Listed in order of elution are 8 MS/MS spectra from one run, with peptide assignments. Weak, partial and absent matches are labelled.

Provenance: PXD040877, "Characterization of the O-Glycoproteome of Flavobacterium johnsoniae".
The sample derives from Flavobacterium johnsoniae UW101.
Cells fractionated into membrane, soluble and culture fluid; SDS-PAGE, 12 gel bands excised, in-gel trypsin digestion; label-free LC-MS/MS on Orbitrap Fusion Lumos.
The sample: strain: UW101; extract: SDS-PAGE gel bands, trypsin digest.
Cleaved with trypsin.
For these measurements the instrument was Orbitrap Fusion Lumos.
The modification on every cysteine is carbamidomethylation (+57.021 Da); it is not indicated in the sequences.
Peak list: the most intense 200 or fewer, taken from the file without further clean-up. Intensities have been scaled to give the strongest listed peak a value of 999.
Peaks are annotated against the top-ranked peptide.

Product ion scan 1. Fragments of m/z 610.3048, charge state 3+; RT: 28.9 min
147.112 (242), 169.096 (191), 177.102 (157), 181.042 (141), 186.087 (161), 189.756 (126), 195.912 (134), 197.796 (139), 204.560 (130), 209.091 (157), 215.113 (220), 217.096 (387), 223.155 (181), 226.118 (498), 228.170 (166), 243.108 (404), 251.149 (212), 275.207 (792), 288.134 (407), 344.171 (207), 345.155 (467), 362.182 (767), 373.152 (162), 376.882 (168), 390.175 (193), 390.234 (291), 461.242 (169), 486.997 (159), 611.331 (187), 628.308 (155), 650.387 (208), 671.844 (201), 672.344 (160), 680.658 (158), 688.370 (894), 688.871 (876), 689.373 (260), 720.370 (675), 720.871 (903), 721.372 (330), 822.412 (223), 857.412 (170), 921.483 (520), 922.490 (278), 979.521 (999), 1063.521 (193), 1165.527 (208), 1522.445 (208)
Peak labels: 720.871 y12++ isotope; 688.370 y12-CH4SO++; 688.871 y12-CH4SO++ isotope; 275.207 y2; 362.182 a5; 720.370 y12++; 921.483 y7-H2O; 226.118 internal PAG; 243.108 b4; 721.372 y12++ 2nd isotope; 390.234 y3; 922.490 y7-H2O isotope; 689.373 y12-CH4SO++ 2nd isotope; 147.112 y1; 822.412 y14++; 215.113 a4; 650.387 y5; 671.844 y11++; 390.175 b5; 461.242 y7-H2O++; 373.152 internal PAGM(ox); 186.087 b3; 672.344 y11++ isotope
Possible peptides:
  GGAGFPAGM(ox)KW(ox)SFIDKK (70%)

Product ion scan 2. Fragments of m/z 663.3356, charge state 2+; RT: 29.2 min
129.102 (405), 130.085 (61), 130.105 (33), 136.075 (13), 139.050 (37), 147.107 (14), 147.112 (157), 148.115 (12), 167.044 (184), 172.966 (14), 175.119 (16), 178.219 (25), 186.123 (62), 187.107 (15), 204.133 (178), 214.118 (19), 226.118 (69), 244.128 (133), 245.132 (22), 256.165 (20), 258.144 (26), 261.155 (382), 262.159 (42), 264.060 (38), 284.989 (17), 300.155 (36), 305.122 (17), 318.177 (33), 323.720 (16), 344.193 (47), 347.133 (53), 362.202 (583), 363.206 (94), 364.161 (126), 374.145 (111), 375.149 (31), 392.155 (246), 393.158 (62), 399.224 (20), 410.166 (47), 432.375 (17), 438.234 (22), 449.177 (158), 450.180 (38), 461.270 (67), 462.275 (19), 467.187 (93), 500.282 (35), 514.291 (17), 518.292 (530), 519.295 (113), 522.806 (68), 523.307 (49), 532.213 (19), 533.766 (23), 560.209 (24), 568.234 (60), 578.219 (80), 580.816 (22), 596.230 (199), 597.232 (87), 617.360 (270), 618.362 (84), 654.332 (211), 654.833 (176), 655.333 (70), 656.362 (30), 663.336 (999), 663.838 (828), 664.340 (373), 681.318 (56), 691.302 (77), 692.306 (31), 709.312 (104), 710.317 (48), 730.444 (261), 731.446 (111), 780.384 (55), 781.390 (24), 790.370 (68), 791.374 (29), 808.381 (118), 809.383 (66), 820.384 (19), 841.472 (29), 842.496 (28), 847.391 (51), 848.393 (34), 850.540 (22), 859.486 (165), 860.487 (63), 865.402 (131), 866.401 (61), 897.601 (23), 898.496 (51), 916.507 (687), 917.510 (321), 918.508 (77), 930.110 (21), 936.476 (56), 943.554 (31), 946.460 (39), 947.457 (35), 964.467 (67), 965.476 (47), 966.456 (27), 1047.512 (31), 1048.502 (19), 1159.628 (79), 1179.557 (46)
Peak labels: no ion series assigned
Possible peptides: unassigned

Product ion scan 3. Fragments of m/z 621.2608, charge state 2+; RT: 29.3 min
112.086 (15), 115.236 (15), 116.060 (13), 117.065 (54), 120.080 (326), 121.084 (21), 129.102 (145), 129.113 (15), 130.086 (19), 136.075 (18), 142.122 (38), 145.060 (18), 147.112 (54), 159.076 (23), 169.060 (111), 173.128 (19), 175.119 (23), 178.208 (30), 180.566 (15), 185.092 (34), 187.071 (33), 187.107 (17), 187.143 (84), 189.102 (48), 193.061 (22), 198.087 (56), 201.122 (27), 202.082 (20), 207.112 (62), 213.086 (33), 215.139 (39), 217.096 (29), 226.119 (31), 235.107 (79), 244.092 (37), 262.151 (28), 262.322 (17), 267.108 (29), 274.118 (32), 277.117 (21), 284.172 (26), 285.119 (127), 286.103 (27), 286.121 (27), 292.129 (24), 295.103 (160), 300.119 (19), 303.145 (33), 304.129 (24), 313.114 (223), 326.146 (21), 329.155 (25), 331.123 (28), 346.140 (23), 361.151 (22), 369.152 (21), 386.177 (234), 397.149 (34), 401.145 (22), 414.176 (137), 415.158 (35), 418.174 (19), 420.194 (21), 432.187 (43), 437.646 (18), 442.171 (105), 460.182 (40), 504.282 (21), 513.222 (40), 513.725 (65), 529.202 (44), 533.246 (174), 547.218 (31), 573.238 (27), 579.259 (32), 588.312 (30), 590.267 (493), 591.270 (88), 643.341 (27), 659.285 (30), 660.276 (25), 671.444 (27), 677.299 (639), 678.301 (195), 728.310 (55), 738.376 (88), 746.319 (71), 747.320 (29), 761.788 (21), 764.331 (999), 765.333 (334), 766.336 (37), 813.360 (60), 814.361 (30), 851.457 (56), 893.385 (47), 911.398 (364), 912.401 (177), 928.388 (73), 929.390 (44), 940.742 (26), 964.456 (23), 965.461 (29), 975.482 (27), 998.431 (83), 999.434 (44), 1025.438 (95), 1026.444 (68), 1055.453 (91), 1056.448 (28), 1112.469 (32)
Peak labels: 764.331 y8; 677.299 y7; 590.267 y6; 911.398 y9; 765.333 y8 isotope; 120.080 imm(F); 386.177 y4; 313.114 b4-H2O; 678.301 y7 isotope; 912.401 y9 isotope; 533.246 y5; 169.060 b2-H2O; 1055.453 y11; 591.270 y6 isotope; 998.431 y10; 235.107 internal SF; 746.319 y8-H2O; 207.112 internal SF-CO; 117.065 internal GS-CO; 893.385 y9-H2O; 999.434 y10 isotope; 460.182 b5-H2O; 244.092 b3; 766.336 y8 2nd isotope; 187.071 b2; 274.118 internal GSF-H2O; 1112.469 y12; 547.218 b6-H2O; 659.285 y7-H2O; 217.096 internal SF-H2O; 747.320 y8-H2O isotope; 1056.448 y11 isotope; 331.123 b4; 573.238 y6-NH3; 329.155 y3; 660.276 y7-NH3; 292.129 internal GSF; 159.076 a2; 175.119 y1; 369.152 y4-NH3; 121.084 imm(F) isotope; 202.082 internal GGS; 145.060 internal GS; 112.086 imm(R-NH3); 129.113 imm(R)
Possible peptides:
  EGGSFSSGFGN(-nh3)GR (65%)

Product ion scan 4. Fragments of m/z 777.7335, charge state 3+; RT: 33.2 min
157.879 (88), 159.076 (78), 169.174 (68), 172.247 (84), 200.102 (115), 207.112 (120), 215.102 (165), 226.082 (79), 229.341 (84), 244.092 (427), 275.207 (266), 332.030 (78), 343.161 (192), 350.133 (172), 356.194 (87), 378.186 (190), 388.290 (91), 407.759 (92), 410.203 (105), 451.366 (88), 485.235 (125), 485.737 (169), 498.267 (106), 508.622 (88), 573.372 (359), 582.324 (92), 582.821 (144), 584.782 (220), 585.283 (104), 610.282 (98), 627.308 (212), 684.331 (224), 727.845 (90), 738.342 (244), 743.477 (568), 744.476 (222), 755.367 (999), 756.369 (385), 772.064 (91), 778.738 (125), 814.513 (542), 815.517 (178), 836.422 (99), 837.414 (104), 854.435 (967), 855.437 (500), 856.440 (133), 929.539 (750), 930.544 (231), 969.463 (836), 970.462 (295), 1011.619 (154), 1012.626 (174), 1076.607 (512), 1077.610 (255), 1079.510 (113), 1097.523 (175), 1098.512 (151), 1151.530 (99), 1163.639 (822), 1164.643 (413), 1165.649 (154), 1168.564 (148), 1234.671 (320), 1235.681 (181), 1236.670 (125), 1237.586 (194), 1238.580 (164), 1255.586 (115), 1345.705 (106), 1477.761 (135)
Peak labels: 755.367 b8; 854.435 b9; 969.463 b10; 1163.639 y11; 929.539 y9; 743.477 y7; 814.513 y8; 1076.607 y10; 855.437 b9 isotope; 244.092 internal DQ; 1164.643 y11 isotope; 756.369 b8 isotope; 573.372 y5; 1234.671 y12; 970.462 b10 isotope; 275.207 y2; 1077.610 y10 isotope; 738.342 b8-NH3; 930.544 y9 isotope; 684.331 b7; 744.476 y7 isotope; 584.782 b12++; 627.308 b6; 1237.586 b13-H2O; 343.161 internal VDQ; 378.186 b8++; 1235.681 y12 isotope; 815.517 y8 isotope; 1097.523 b11; 350.133 internal SFD; 215.102 internal VD; 1238.580 b13-H2O isotope; 1165.649 y11 2nd isotope; 1168.564 b12; 1477.761 y14; 856.440 b9 2nd isotope; 485.235 b10++; 1255.586 b13; 200.102 internal QA; 1079.510 b11-H2O; 498.267 b5; 1345.705 y13-NH3; 410.203 b4-NH3; 585.283 b12++ isotope; 837.414 b9-NH3; 836.422 b9-H2O; 1151.530 b12-NH3; 610.282 b6-NH3; 407.759 y8++; 582.324 y11++; 388.290 y3; 772.064 precursor-NH3+++; 356.194 internal GIAN; 159.076 internal GT
Possible peptides:
  (+26)-KGTNAEGAVDQASFDAGIANIKK (85%)
Calculated mass: 2330.1866 Da | Cleavages seen: 15 of 22 | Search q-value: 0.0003 | Protein: TPR repeat-containing protein (Fjoh_0488, A5FMN9) | Protein's organism: Flavobacterium johnsoniae

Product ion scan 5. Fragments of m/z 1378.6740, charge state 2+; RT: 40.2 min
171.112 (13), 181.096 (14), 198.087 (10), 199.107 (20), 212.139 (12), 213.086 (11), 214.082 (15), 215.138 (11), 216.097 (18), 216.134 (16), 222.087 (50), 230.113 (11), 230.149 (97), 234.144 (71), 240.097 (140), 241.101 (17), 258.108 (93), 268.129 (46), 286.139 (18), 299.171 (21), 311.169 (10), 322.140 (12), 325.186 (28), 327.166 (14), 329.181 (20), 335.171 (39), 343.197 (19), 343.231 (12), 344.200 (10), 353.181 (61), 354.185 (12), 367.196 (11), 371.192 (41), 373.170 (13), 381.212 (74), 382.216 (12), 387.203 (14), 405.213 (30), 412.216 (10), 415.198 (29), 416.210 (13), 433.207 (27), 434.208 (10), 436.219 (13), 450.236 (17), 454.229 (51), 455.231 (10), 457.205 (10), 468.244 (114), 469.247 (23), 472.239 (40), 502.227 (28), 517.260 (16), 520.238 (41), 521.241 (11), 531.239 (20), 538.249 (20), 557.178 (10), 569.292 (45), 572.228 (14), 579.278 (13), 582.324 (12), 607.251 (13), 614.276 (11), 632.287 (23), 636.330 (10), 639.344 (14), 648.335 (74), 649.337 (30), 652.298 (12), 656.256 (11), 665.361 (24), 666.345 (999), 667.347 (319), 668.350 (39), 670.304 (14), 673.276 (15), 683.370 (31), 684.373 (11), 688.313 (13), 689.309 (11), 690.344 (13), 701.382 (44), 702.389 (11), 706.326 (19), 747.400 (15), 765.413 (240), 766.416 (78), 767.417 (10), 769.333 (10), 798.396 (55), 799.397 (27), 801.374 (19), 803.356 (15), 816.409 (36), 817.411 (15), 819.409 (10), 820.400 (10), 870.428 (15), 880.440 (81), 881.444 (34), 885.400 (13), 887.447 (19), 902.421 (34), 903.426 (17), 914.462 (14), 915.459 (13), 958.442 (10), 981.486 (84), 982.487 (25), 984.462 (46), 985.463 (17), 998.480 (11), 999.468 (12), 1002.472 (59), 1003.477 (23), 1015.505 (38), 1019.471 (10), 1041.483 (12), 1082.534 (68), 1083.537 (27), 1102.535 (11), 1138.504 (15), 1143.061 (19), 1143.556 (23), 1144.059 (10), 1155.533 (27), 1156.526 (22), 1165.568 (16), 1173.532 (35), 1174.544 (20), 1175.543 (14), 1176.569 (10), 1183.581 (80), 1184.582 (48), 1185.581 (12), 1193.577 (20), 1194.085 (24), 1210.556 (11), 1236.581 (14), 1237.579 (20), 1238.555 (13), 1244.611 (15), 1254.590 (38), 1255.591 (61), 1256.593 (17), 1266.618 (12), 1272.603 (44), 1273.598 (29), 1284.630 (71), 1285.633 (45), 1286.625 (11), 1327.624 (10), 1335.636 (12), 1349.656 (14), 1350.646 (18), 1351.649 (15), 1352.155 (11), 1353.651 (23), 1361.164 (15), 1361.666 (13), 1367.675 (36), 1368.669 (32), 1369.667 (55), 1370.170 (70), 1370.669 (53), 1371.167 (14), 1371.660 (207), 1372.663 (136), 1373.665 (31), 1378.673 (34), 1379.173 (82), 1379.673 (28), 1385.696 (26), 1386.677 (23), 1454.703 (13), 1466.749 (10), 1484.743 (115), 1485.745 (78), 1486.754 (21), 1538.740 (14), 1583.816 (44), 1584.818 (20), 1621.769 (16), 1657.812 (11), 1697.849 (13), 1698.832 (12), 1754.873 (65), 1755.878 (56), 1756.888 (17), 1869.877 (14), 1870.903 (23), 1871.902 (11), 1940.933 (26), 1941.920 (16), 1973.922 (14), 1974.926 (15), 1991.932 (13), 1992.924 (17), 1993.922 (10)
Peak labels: 666.345 y6; 667.347 y6 isotope; 765.413 y7; 1371.660 y13; 240.097 b2-H2O; 1372.663 y13 isotope; 1484.743 y14; 468.244 y4; 230.149 internal TK; 258.108 b2; 981.486 y9; 1379.173 precursor++ isotope; 880.440 y8; 1183.581 y11; 766.416 y7 isotope; 1485.745 y14 isotope; 648.335 y6-H2O; 381.212 y3; 1284.630 y12; 234.144 y2; 1370.170 precursor-H2O++ isotope; 1082.534 y10; 1754.873 y17; 353.181 b3-H2O; 1002.472 b9; 1755.878 y17 isotope; 1369.667 precursor-H2O++; 798.396 b7-H2O; 1370.669 precursor-H2O++ 2nd isotope; 454.229 b4-H2O; 1184.582 y11 isotope; 984.462 b9-H2O; 268.129 internal PTS-H2O; 1285.633 y12 isotope; 569.292 y5; 1583.816 y15; 701.382 b6; 1272.603 b12; 520.238 internal PTSFS; 371.192 b3; 472.239 b4; 668.350 y6 2nd isotope; 1254.590 b12-H2O; 1367.675 b13-H2O; 816.409 b7; 1173.532 b11; 881.444 y8 isotope; 1378.673 precursor++; 1368.669 b13-H2O isotope; 683.370 b6-H2O; 1373.665 y13 2nd isotope; 649.337 y6-H2O isotope; 1273.598 b12 isotope; 1379.673 precursor++ 2nd isotope; 433.207 internal PTSF; 1083.537 y10 isotope; 1155.533 b11-H2O; 799.397 b7-H2O isotope; 1385.696 b13; 1940.933 y19; 982.487 y9 isotope; 1194.085 y23++ isotope; 1003.477 b9 isotope; 1353.651 y13-H2O; 1143.556 y22++ isotope; 469.247 y4 isotope; 1156.526 b11-H2O isotope; 1486.754 y14 2nd isotope; 1193.577 y23++; 1174.544 b11 isotope; 1584.818 y15 isotope; 199.107 internal PT; 887.447 b8; 343.197 a3; 1143.061 y22++; 286.139 internal PTS; 1992.924 b19 isotope; 985.463 b9-H2O isotope; 450.236 y4-H2O; 1756.888 y17 2nd isotope; 241.101 b2-H2O isotope; 1165.568 y11-H2O; 216.134 y2-H2O; 1974.926 b19-H2O isotope; 1244.611 a12; 817.411 b7 isotope; 747.400 y7-H2O; 1371.167 precursor-H2O++ 3rd isotope; 1973.922 b19-H2O; 181.096 internal PT-H2O; 1175.543 b11 2nd isotope; 171.112 internal PT-CO; 416.210 internal KTDA; 1991.932 b19; 1697.849 y16; 1454.703 b14-H2O; 322.140 internal SFS; 343.231 internal ITK; 582.324 b5-H2O; 212.139 internal TK-H2O; 382.216 y3 isotope; 354.185 b3-H2O isotope; 1266.618 y12-H2O; 1041.483 b10-H2O; 1185.581 y11 2nd isotope; 230.113 a2; 684.373 b6-H2O isotope; 702.389 b6 isotope; 521.241 internal PTSFS isotope; 215.138 internal TI; 767.417 y7 2nd isotope; 1144.059 y22++ 2nd isotope; 1993.922 b19 2nd isotope; 455.231 b4-H2O isotope; 434.208 internal PTSF isotope
Possible peptides:
  (ac)-NTITKTDADGNVISTTTTDVPTSFSK (90%)
Formula: C116H190N30O47 | Calculated mass: 2755.3400 Da | Cleavages seen: 22 of 25 | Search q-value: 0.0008 | Protein: Porin (Fjoh_1779, A5FJ03) | Protein's organism: Flavobacterium johnsoniae

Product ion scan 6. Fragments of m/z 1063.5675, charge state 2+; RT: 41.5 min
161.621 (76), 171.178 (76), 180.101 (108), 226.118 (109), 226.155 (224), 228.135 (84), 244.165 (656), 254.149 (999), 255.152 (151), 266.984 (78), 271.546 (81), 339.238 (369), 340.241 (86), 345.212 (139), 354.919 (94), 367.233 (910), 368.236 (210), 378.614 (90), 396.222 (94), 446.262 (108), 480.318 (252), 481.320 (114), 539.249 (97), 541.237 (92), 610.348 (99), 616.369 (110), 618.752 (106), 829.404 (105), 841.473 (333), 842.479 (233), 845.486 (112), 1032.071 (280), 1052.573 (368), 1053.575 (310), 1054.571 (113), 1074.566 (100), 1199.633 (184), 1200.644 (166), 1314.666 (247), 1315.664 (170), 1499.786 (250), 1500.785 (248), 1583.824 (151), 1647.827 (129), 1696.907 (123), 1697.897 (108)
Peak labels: 254.149 b3; 367.233 b4; 244.165 y2; 339.238 a4; 1052.573 y10; 841.473 y8; 1053.575 y10 isotope; 480.318 b5; 1499.786 y14; 1500.785 y14 isotope; 1314.666 y12; 842.479 y8 isotope; 226.155 a3; 368.236 b4 isotope; 1199.633 y11; 1315.664 y12 isotope; 1200.644 y11 isotope; 255.152 b3 isotope; 345.212 y3; 481.320 b5 isotope; 1054.571 y10 2nd isotope; 616.369 y6; 226.118 internal PQ; 446.262 y4; 1074.566 b10; 396.222 internal PQGL; 340.241 a4 isotope
Possible peptides:
  (+26)-GGLILM(ox)GKDFPNPQGLTTPK (90%)
Calculated mass: 2125.1242 Da | Cleavages seen: 12 of 19 | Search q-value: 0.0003 | Protein: Serine hydroxymethyltransferase (glyA, A5FEF4) | Protein's organism: Flavobacterium johnsoniae

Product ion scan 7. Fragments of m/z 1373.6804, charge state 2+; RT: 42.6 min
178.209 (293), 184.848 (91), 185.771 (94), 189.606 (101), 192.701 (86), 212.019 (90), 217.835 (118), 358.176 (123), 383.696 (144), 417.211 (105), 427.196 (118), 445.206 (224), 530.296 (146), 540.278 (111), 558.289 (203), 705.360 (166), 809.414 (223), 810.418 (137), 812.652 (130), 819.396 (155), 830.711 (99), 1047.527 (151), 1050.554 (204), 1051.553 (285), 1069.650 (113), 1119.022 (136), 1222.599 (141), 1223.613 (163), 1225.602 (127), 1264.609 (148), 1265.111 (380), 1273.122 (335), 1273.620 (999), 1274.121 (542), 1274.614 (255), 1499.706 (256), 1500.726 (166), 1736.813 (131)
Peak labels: 1273.620 y21++ isotope; 1274.121 y21++ 2nd isotope; 1265.111 y21-NH3++ isotope; 1273.122 y21++; 1051.553 y8 isotope; 1499.706 y12; 1274.614 y21++ 3rd isotope; 445.206 internal PPYS; 809.414 y6; 1050.554 y8; 558.289 b5; 705.360 internal PPYSLF; 1264.609 y21-NH3++; 530.296 a5; 1222.599 y10; 810.418 y6 isotope; 358.176 internal PPY; 540.278 b5-H2O
Possible peptides:
  VTPPYSLFNNINYGDLQNQKEYK via the M+1 peak (90%)
Formula: C125H185N31O39 | Calculated mass: 2744.3446 Da | Cleavages seen: 6 of 22 | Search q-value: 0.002 | Protein: Surface antigen (D15) (Fjoh_1690, A5FJ90) | Protein's organism: Flavobacterium johnsoniae

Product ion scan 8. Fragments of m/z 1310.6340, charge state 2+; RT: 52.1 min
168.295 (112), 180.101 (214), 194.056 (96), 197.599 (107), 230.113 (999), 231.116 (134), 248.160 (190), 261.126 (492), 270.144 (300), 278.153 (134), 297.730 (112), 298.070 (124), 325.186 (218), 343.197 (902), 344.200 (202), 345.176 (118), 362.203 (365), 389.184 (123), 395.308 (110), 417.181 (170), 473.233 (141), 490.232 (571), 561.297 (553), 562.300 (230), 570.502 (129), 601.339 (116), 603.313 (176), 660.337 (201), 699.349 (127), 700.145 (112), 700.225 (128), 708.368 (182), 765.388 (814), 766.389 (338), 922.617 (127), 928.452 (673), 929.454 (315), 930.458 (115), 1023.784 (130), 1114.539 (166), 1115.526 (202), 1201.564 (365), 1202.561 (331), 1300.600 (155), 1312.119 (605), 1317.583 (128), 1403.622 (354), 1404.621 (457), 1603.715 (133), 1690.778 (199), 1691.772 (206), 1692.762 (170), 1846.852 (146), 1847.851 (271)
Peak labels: 230.113 b2; 343.197 b3; 765.388 y7; 928.452 y8; 490.232 b4; 561.297 y5; 261.126 internal LM(ox); 1404.621 y12 isotope; 1201.564 y10; 362.203 y3; 1403.622 y12; 766.389 y7 isotope; 1202.561 y10 isotope; 929.454 y8 isotope; 1847.851 y17 isotope; 562.300 y5 isotope; 325.186 b3-H2O; 1691.772 y15 isotope; 344.200 b3 isotope; 660.337 b6; 1690.778 y15; 248.160 y2; 708.368 y6; 603.313 b5; 1692.762 y15 2nd isotope; 1114.539 y9; 1846.852 y17; 473.233 y4-NH3; 231.116 b2 isotope; 389.184 internal QLM(ox); 345.176 y3-NH3; 930.458 y8 2nd isotope
Possible peptides:
  TQLM(ox)IGLGVSSISDSWYGFAQNTK via the M+1 peak (99%)
Formula: C116H179N29O38S | Calculated mass: 2618.2687 Da | Cleavages seen: 16 of 23 | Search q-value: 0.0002 | Protein: Coproporphyrinogen-III oxidase (Fjoh_2542, A5FGU6) | Protein's organism: Flavobacterium johnsoniae